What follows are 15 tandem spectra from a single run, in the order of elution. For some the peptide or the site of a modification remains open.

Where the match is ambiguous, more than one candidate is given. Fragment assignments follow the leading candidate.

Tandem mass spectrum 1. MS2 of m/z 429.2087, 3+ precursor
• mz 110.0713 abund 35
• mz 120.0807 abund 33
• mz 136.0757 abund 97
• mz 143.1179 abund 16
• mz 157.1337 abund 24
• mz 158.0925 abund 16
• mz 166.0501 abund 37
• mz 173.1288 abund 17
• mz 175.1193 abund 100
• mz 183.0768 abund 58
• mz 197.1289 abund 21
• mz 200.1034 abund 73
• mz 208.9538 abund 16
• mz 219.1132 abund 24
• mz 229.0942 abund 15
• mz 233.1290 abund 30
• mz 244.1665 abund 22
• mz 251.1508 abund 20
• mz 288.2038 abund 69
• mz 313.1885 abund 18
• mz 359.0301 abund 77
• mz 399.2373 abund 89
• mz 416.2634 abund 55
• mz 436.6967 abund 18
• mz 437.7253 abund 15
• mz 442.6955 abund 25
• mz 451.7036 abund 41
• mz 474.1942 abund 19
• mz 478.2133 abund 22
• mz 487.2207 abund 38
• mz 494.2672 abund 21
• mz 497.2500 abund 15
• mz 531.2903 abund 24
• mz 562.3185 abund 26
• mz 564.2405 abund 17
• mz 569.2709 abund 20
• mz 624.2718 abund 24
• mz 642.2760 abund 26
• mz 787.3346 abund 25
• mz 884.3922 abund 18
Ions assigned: 175.12 = y1, 288.20 = y2, 416.26 = y3, 642.28 = y5, 451.70 = y7^2+, 487.22 = y8^2+, 200.10 = b2, 313.19 = b3, 158.09 = y1-NH3, 399.24 = y3-NH3, 624.27 = y5-H2O, 787.33 = y6-H2O, 884.39 = y7-H2O, 442.70 = y7-H2O^2+, 478.21 = y8-H2O^2+, 183.08 = b2-NH3, 136.08 = immonium Y
ID: AQLAPYSDQLR plus an aluminium ion in place of three protons (+23.958 Da), site not determined
Chance of being right: 0.90

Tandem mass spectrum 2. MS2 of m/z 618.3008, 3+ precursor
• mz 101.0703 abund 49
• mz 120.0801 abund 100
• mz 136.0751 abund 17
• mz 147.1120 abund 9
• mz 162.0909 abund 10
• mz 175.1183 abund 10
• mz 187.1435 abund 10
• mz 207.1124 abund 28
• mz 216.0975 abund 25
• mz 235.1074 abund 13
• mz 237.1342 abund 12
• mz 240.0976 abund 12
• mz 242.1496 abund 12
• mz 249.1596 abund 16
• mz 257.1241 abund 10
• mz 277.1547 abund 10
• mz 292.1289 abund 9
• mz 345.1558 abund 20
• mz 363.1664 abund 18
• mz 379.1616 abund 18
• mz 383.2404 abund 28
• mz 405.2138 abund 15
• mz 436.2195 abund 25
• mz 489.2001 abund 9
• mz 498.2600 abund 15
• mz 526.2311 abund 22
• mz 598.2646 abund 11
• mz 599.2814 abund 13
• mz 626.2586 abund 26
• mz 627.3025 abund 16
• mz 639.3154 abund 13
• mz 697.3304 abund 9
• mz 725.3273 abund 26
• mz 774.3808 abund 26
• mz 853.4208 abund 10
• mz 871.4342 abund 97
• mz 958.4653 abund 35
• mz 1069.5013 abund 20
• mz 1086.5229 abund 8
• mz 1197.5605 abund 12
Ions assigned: 147.11 = y1, 383.24 = y3, 627.30 = y5, 774.38 = y6, 871.43 = y7, 436.22 = y7^2+, 958.47 = y8, 1086.52 = y9, 853.42 = y14^2+, 235.11 = b2, 363.17 = b3, 526.23 = b4, 639.32 = b5, 1069.50 = y9-NH3, 1197.56 = y10-NH3, 599.28 = y10-NH3^2+, 345.16 = b3-H2O, 207.11 = a2, 216.10 = int(SQ), 237.13 = int(HV), 242.15 = int(LQ), 249.16 = int(YL-CO), 257.12 = int(QQ), 277.15 = int(YL), 292.13 = int(QY), 379.16 = int(SQY), 405.21 = int(QYL), 489.20 = int(PFED), 626.26 = int(PFEDH), 725.33 = int(PFEDHV), 101.07 = immonium Q, 120.08 = immonium F, 136.08 = immonium Y
ID: FSQYLQQSPFEDHVK
Chance of being right: 0.99
Formula: C85H121N21O26
Precursor error: +0.8 ppm
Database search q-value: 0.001

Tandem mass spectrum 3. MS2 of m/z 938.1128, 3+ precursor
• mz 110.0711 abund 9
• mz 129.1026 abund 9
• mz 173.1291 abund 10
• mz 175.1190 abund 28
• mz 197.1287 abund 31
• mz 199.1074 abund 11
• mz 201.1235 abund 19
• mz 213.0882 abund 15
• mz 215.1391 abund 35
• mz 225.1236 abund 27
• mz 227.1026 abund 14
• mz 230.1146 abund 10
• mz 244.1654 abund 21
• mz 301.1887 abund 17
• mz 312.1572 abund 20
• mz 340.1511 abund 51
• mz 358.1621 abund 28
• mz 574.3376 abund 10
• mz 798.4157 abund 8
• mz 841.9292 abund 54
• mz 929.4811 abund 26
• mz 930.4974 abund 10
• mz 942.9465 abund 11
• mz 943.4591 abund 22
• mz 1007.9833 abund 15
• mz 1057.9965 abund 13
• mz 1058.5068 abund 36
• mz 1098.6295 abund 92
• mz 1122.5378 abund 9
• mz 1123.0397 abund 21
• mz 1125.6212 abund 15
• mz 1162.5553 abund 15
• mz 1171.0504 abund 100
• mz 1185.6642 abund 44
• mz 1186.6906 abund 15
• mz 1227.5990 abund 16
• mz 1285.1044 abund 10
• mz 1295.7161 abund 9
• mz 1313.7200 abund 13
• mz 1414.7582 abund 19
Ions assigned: 175.12 = y1, 929.48 = y8, 1125.62 = y10, 798.42 = y14^2+, 841.93 = y15^2+, 942.95 = y17^2+, 1058.00 = y19^2+, 1122.54 = y20^2+, 1171.05 = y21^2+, 1227.60 = y22^2+, 1285.10 = y23^2+, 358.16 = b3, 1162.56 = y21-NH3^2+, 225.12 = b2-H2O, 340.15 = b3-H2O, 215.14 = a2, 197.13 = int(PV), 199.11 = int(PE-CO), 227.10 = int(PE), 1058.51 = y19^2+ isotope, 1123.04 = y20^2+ isotope
ID: EIDLPETESDSGC[Carbamidomethyl]PRPVPPENGFIR with an M+1 precursor
Chance of being right: 0.90
Formula: C120H187N33O43S
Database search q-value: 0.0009

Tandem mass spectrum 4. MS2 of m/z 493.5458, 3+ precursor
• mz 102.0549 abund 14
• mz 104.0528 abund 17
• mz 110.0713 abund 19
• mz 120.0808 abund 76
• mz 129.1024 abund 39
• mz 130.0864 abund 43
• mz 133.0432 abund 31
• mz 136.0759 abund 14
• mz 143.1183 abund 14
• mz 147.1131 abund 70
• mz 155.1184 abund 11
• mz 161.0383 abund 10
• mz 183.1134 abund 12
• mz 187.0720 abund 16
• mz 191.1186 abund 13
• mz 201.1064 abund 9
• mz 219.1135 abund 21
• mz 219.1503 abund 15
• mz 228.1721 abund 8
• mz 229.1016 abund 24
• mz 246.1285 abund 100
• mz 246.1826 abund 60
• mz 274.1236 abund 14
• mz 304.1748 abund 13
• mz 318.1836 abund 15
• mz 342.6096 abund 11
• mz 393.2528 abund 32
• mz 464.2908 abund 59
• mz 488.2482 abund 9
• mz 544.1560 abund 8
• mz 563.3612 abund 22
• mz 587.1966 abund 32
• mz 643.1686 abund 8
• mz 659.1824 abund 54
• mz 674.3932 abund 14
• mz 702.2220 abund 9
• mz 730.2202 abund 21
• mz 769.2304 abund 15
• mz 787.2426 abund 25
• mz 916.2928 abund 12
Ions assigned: 147.11 = y1, 246.18 = y2, 393.25 = y3, 464.29 = y4, 563.36 = y5, 274.12 = b2, 544.16 = b4, 659.18 = b5, 730.22 = b6, 787.24 = b7, 916.29 = b8, 129.10 = y1-H2O, 130.09 = y1-NH3, 228.17 = y2-H2O, 674.39 = y6-H2O, 769.23 = b7-H2O, 133.04 = a1, 246.13 = a2, 702.22 = a6, 187.07 = int(DA), 191.12 = int(AF-CO), 219.11 = int(AF), 318.18 = int(VAF), 102.05 = immonium E, 104.05 = immonium M, 120.08 = immonium F
ID: C[Carbamidomethyl]LMDDAGEVAFVK with an aluminium ion in place of three protons (+23.958 Da); the site is not settled
Chance of being right: 0.90

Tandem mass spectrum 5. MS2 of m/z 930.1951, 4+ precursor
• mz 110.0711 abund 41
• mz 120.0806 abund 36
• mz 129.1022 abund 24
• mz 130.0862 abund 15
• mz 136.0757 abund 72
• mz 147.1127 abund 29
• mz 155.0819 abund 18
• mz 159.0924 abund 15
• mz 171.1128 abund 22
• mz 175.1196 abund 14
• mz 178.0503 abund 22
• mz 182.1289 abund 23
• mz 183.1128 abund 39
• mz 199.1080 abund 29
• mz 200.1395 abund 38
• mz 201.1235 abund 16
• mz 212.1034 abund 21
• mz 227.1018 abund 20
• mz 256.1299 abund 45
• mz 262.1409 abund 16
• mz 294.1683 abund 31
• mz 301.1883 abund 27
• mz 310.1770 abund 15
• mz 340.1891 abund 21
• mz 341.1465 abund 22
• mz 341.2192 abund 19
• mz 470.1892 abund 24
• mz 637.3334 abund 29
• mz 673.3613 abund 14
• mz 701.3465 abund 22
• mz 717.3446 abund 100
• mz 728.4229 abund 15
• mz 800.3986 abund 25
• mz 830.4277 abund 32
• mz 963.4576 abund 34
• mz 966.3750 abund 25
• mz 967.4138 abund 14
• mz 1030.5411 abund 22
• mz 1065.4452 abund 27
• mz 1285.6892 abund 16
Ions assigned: 147.11 = y1, 717.34 = y6, 830.43 = y7, 1030.54 = y9, 199.11 = b2, 256.13 = b3, 129.10 = y1-H2O, 130.09 = y1-NH3, 171.11 = a2, 341.15 = int(PNE), 470.19 = int(PNEE), 110.07 = immonium H, 136.08 = immonium Y, 159.09 = immonium W
ID: TPGIWLLHC[Carbamidomethyl]HVTDHIHAGM[Oxidation]ETTYTVLPNEETK with an M+1 precursor
Chance of being right: 0.55
Close rivals: anything else - 0.45

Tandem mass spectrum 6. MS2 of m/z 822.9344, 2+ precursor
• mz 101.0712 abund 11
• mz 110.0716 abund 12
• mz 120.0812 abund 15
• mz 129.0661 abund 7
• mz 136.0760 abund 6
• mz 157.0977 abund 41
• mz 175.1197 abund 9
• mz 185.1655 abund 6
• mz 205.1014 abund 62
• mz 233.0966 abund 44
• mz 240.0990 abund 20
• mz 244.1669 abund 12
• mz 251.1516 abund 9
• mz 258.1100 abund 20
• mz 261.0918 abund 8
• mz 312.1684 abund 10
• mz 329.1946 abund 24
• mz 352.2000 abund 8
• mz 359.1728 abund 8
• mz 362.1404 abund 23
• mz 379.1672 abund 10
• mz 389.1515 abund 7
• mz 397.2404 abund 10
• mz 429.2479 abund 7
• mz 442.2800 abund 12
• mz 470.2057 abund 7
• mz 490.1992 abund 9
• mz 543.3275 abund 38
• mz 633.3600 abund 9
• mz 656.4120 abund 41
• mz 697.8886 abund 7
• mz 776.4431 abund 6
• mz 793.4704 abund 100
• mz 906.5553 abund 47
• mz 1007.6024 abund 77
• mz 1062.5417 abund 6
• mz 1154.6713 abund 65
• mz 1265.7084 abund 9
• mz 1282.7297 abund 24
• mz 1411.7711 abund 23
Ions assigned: 175.12 = y1, 329.19 = y3, 442.28 = y4, 543.33 = y5, 656.41 = y6, 793.47 = y7, 397.24 = y7^2+, 906.56 = y8, 1007.60 = y9, 1154.67 = y10, 1282.73 = y11, 1411.77 = y12, 233.10 = b2, 362.14 = b3, 490.20 = b4, 312.17 = y3-NH3, 776.44 = y7-NH3, 1265.71 = y11-NH3, 633.36 = y11-NH3^2+, 205.10 = a2, 240.10 = int(EQ-H2O), 251.15 = int(IH), 258.11 = int(EQ), 261.09 = int(ME), 352.20 = int(TIH), 389.15 = int(MEQ), 101.07 = immonium Q, 110.07 = immonium H, 120.08 = immonium F
ID: TMEQFTIHLTIGPR with an M+1 precursor
Chance of being right: 0.99
Formula: C73H118N20O21S
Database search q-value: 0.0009

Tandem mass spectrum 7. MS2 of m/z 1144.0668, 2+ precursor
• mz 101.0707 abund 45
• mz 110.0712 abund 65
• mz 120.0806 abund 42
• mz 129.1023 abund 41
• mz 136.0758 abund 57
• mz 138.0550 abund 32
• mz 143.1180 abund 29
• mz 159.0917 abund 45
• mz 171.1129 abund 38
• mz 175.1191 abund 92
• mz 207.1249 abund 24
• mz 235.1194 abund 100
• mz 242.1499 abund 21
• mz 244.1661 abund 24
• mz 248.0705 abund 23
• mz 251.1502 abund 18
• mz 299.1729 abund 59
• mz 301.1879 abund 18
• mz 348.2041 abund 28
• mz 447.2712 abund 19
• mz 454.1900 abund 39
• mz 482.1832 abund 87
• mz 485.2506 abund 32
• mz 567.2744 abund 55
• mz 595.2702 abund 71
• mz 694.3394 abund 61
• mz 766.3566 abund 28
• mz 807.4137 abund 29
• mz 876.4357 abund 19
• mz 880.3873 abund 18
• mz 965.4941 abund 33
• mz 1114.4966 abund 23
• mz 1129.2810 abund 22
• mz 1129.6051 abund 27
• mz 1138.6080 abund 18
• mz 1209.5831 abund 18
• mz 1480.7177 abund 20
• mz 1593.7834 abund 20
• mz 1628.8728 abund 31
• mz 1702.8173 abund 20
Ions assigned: 766.36 = y7, 880.39 = y8, 1480.72 = y14, 1593.78 = y15, 248.07 = b2, 482.18 = b4, 595.27 = b5, 694.34 = b6, 807.41 = b7, 965.49 = b9, 876.44 = b8-H2O, 454.19 = a4, 567.27 = a5, 348.20 = int(PHL), 447.27 = int(PHLV), 110.07 = immonium H, 120.08 = immonium F, 136.08 = immonium Y
ID: C[Carbamidomethyl]SPHLVLSALLTDNHGATYAF
Chance of being right: 0.90
Formula: C102H155N27O31S
Precursor error: +3.8 ppm
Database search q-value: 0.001

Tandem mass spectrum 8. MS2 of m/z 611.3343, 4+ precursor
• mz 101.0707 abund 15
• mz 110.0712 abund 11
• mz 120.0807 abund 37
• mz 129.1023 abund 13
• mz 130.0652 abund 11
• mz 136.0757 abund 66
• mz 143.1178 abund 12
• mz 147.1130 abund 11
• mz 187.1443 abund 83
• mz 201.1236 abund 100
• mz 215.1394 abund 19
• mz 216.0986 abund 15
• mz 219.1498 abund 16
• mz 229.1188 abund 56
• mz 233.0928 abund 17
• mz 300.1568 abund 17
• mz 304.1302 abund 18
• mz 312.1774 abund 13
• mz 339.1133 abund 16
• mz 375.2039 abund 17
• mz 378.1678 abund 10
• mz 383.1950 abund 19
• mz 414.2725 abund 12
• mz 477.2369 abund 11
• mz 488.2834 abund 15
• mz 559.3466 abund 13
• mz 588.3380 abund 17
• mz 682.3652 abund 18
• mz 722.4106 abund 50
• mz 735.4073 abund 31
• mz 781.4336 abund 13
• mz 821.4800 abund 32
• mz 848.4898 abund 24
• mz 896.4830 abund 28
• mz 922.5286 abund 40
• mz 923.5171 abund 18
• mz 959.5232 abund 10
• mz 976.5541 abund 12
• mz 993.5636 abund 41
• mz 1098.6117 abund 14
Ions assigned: 312.18 = y2, 682.37 = y6, 781.43 = y7, 1098.61 = y10, 896.48 = y17^2+, 215.14 = b2, 187.14 = a2, 300.16 = int(DLA), 110.07 = immonium H, 120.08 = immonium F, 136.08 = immonium Y
ID: TIYSAIGIDLASHGFIVAAVEHR with an M+2 precursor
Chance of being right: 0.90
Formula: C111H174N30O32
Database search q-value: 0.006

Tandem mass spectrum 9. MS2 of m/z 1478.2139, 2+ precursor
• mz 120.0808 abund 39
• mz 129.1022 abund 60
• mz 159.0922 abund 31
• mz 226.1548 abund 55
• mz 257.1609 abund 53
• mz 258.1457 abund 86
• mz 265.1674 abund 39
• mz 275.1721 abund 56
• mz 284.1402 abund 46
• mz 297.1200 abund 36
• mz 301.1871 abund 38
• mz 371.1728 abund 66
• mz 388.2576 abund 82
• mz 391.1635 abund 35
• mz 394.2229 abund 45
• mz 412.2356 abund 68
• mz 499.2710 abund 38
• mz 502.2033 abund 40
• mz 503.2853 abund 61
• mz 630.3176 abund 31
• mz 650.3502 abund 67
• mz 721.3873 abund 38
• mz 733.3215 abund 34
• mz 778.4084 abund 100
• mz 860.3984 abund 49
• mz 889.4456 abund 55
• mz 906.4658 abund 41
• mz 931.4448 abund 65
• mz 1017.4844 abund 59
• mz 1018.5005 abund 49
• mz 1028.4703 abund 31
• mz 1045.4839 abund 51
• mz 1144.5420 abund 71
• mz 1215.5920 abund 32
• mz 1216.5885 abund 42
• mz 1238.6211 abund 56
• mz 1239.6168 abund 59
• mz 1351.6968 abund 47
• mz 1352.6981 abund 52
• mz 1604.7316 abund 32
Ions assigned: 275.17 = y2, 388.26 = y3, 503.29 = y4, 650.35 = y5, 721.39 = y6, 778.41 = y7, 906.47 = y8, 1238.62 = y11, 1351.70 = y12, 226.15 = b2, 412.24 = b3, 499.27 = b4, 630.32 = b5, 860.40 = b7, 931.44 = b8, 1045.48 = b9, 1144.54 = b10, 1215.59 = b11, 129.10 = y1-H2O, 257.16 = y2-H2O, 258.15 = y2-NH3, 889.45 = y8-NH3, 1017.48 = y9-NH3, 394.22 = b3-H2O, 1028.47 = b9-NH3, 284.14 = int(PW), 371.17 = int(PWS), 391.16 = int(GAFD), 120.08 = immonium F, 159.09 = immonium W, 1216.59 = b11 isotope, 1239.62 = y11 isotope, 1352.70 = y12 isotope
ID: KPWSMTEANVAC[Carbamidomethyl]LDLGFQQGAFDIQK with an M+1 precursor
Chance of being right: 0.99
Formula: C131H200N34O40S2
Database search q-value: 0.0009

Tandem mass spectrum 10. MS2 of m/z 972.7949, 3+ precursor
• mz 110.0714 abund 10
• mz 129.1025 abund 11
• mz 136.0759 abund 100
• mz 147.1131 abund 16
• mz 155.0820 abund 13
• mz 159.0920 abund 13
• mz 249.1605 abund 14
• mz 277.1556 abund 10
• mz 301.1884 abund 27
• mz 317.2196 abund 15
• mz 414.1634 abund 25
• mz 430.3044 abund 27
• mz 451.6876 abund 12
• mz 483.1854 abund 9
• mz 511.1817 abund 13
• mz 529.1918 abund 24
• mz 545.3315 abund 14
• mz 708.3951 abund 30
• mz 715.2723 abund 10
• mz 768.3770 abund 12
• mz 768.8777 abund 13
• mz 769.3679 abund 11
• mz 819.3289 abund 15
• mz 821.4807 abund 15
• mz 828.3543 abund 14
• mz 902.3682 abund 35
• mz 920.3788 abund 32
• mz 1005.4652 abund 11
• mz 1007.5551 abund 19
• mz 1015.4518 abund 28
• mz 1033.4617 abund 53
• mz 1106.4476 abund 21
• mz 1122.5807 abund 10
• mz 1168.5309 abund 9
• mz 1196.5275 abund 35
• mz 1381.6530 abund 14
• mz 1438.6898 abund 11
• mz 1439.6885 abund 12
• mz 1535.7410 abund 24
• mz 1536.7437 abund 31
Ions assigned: 147.11 = y1, 317.22 = y3, 430.30 = y4, 545.33 = y5, 708.40 = y6, 821.48 = y7, 1007.56 = y8, 1122.58 = y9, 1438.69 = y13, 1535.74 = y14, 768.38 = y14^2+, 819.33 = b8, 920.38 = b9, 1033.46 = b10, 1196.53 = b11, 129.10 = y1-H2O, 902.37 = b9-H2O, 451.69 = b9-H2O^2+, 1015.45 = b10-H2O, 1005.47 = a10, 1168.53 = a11, 155.08 = int(PG), 249.16 = int(LY-CO), 277.16 = int(LY), 414.16 = int(PGGSD), 529.19 = int(PGGSDD), 110.07 = immonium H, 136.08 = immonium Y, 159.09 = immonium W, 768.88 = y14^2+ isotope, 1439.69 = y13 isotope, 1536.74 = y14 isotope
ID: YTHGSGSETLYLAPGGSDDWIYDLGIK with an M+1 precursor
Chance of being right: 0.99
Formula: C132H191N31O44
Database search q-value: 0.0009

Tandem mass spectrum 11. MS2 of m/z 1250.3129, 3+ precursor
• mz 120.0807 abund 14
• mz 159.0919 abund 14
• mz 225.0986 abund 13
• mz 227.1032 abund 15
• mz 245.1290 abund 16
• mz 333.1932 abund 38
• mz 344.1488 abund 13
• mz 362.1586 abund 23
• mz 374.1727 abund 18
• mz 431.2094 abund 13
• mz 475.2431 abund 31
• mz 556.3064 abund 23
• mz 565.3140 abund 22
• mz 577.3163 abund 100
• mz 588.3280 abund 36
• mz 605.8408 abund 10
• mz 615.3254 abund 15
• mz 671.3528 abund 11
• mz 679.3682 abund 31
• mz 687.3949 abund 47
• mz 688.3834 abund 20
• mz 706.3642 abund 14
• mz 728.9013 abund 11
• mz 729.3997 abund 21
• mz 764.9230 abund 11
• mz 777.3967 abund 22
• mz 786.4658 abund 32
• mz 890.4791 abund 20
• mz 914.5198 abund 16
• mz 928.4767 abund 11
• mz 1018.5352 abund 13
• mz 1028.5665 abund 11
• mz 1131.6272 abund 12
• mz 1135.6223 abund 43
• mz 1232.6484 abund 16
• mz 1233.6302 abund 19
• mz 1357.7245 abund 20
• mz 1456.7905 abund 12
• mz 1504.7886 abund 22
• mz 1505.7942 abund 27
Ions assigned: 333.19 = y2, 577.32 = y4, 706.36 = y5, 777.40 = y6, 890.48 = y7, 1018.54 = y8, 1131.63 = y9, 1504.79 = y12, 225.10 = b2, 362.16 = b3, 475.24 = b4, 588.33 = b5, 687.39 = b6, 786.47 = b7, 914.52 = b8, 1028.57 = b9, 565.31 = b10^2+, 1357.72 = b12, 679.37 = b12^2+, 1456.79 = b13, 728.90 = b13^2+, 344.15 = b3-H2O, 556.31 = b10-H2O^2+, 605.84 = b11-H2O^2+, 227.10 = int(PE), 245.13 = int(PF), 374.17 = int(PEF), 431.21 = int(PFW), 120.08 = immonium F, 159.09 = immonium W, 729.40 = b13^2+ isotope, 1505.79 = y12 isotope
ID: SHHLLVVQNTVEVAQFVNNNPEFLQLAEPFWK with an M+1 precursor
Chance of being right: 0.65
Close rivals: SHHLLVVQNTVEVAQFVNN[Deamidated]NPEFLQLAEPFWK - 0.15; SHHLLVVQNTVEVAQFVN[Deamidated]NNPEFLQLAEPFWK - 0.10; SHHLLVVQNTVEVAQFVNNN[Deamidated]PEFLQLAEPFWK - 0.05
A deamidated peptide is hard to tell from a heavier isotope of the unmodified one.

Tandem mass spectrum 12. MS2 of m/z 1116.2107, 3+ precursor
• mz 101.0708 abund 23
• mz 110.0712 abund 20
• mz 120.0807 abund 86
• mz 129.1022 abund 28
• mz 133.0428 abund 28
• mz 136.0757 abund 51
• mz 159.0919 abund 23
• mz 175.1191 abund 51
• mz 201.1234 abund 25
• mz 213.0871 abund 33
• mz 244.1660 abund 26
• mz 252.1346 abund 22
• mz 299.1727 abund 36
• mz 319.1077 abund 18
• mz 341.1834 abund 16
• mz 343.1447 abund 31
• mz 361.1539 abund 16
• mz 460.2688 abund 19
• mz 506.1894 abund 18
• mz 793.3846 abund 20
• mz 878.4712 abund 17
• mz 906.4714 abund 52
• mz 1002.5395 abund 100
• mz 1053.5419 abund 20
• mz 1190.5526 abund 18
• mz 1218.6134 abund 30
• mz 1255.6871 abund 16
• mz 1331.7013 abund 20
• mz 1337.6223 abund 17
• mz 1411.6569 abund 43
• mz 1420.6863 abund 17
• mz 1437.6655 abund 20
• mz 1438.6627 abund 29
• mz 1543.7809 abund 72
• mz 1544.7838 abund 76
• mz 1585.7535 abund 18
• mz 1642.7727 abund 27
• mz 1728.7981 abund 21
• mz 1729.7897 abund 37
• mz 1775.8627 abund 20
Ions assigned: 175.12 = y1, 1002.54 = y9, 1218.61 = y11, 1331.70 = y12, 1543.78 = y14, 793.38 = b7, 906.47 = b8, 1053.54 = b9, 1411.66 = b12, 878.47 = a8, 201.12 = int(SI), 213.09 = int(PD), 506.19 = int(FQDD), 101.07 = immonium Q, 120.08 = immonium F, 136.08 = immonium Y, 159.09 = immonium W, 1544.78 = y14 isotope
ID: REVYASSIFQDDFMIPDISEPGTWTITAR with an M+1 precursor
Chance of being right: 0.90
Formula: C150H225N37O48S
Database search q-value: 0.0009

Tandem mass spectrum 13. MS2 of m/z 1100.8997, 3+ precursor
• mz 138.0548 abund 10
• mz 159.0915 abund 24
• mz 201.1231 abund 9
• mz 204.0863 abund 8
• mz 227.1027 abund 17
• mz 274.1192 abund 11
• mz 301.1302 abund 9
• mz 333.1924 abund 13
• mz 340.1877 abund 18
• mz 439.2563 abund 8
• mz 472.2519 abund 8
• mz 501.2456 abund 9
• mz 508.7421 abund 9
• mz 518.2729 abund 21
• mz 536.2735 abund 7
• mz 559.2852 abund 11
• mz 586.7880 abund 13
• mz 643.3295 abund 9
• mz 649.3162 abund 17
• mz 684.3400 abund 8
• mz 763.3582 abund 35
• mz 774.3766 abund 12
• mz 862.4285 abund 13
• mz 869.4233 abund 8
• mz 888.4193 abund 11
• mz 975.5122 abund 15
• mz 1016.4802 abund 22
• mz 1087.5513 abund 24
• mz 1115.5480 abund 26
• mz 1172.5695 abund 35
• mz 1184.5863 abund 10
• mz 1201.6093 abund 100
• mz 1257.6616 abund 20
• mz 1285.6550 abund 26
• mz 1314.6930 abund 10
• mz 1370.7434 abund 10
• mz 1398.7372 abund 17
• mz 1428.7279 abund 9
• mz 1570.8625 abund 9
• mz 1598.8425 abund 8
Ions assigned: 333.19 = y2, 518.27 = y4, 649.32 = y5, 763.36 = y6, 862.43 = y7, 975.51 = y8, 1201.61 = y10, 1314.69 = y11, 1428.73 = y12, 472.25 = b4, 559.29 = b5, 774.38 = b7, 888.42 = b8, 1016.48 = b9, 508.74 = b9^2+, 1115.55 = b10, 1172.57 = b11, 586.79 = b11^2+, 1285.66 = b12, 643.33 = b12^2+, 1398.74 = b13, 1598.84 = b15, 501.25 = y4-NH3, 1184.59 = y10-NH3, 1087.55 = a10, 1257.66 = a12, 1370.74 = a13, 1570.86 = a15, 201.12 = int(SL), 227.10 = int(PE), 274.12 = int(SW), 301.13 = int(WN), 340.19 = int(IPE), 439.26 = int(PELV), 684.34 = int(PELVNM), 159.09 = immonium W
ID: RDSLSSQNQVGILSLSWNIPELVNMGQWK with an M+1 precursor
Chance of being right: 0.99
Formula: C145H231N41O45S
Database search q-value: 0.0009

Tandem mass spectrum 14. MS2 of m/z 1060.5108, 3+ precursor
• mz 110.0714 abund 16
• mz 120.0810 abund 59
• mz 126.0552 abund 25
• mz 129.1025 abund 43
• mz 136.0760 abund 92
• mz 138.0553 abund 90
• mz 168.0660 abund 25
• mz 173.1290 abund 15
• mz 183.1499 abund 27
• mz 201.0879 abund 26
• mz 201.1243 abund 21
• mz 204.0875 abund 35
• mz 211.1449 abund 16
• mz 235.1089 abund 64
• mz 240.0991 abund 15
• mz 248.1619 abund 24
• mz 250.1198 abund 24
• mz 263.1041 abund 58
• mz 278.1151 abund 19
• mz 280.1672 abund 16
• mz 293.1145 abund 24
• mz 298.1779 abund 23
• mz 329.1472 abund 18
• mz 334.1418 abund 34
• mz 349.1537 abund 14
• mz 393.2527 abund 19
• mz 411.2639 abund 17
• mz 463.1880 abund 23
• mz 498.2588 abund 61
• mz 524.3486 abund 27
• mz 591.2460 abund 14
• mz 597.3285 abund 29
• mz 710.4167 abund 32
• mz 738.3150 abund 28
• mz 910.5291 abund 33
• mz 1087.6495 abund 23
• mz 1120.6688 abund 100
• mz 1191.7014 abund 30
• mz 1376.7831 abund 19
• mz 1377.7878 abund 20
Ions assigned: 248.16 = y2, 498.26 = y4, 597.33 = y5, 710.42 = y6, 910.53 = y8, 1120.67 = y10, 1191.70 = y11, 1376.78 = y13, 263.10 = b2, 334.14 = b3, 463.19 = b4, 591.25 = b5, 738.32 = b6, 129.10 = y1-H2O, 235.11 = a2, 173.13 = int(SI-CO), 183.15 = int(PL-CO), 201.09 = int(AE), 201.12 = int(SI), 211.14 = int(PL), 250.12 = int(NY-CO), 278.12 = int(NY), 280.17 = int(PLS-H2O), 293.11 = int(YE), 298.18 = int(PLS), 329.15 = int(AEQ), 349.15 = int(YGQ), 411.26 = int(PLSL), 524.35 = int(PLSLL), 120.08 = immonium F, 136.08 = immonium Y, 1377.79 = y13 isotope
ID: DFAEQFMYEYSINYGQAPLSLLVSYTK with an M+2 precursor
Chance of being right: 0.98
Formula: C148H213N31O45S
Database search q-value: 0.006

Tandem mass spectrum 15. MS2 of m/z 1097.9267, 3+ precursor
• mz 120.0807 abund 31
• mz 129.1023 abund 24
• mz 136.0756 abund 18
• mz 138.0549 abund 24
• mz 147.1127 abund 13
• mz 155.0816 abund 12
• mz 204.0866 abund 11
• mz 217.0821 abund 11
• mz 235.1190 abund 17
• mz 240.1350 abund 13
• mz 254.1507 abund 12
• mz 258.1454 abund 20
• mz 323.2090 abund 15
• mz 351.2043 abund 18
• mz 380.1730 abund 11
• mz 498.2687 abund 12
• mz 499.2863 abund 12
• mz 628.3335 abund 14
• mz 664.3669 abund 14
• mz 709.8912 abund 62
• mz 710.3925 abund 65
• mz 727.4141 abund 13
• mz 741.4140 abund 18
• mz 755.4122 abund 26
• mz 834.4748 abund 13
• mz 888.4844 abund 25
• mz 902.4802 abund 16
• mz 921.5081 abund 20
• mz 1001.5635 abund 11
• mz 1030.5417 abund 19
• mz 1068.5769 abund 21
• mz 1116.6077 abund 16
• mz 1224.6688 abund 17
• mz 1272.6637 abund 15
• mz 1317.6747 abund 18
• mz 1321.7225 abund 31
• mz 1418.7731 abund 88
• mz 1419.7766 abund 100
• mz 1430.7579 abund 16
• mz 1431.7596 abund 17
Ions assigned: 147.11 = y1, 664.37 = y5, 834.47 = y7, 921.51 = y8, 1068.58 = y9, 1224.67 = y11, 1321.72 = y12, 1418.77 = y13, 709.89 = y13^2+, 258.15 = b3, 499.29 = b5, 628.33 = b6, 741.41 = b7, 888.48 = b8, 1001.56 = b9, 1116.61 = b10, 1317.67 = b12, 1430.76 = b13, 129.10 = y1-H2O, 240.14 = b3-H2O, 155.08 = int(PG), 217.08 = int(SE), 254.15 = int(PGV), 351.20 = int(PPGV), 120.08 = immonium F, 710.39 = y13^2+ isotope, 1419.78 = y13 isotope, 1431.76 = b13 isotope
ID: LGSLQELFLDSNLISELPPGVFSGLFQLEK with an M+1 precursor
Chance of being right: 0.99
Formula: C153H240N34O46
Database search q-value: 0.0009

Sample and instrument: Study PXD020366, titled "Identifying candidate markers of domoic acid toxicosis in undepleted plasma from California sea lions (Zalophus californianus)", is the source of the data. This one is from Zalophus californianus. Re-analysis of undepleted plasma from California sea lions with or without chronic domoic acid toxicosis, to find candidate protein markers of the disease. 31 plasma samples (14 with toxicosis, 17 without) were analysed in randomized order by label-free shotgun proteomics, with a pooled sample as technical replicate. Sample details: material: plasma, undepleted. Protein cleavage by trypsin. Mass spectrometer used: Orbitrap Fusion Lumos.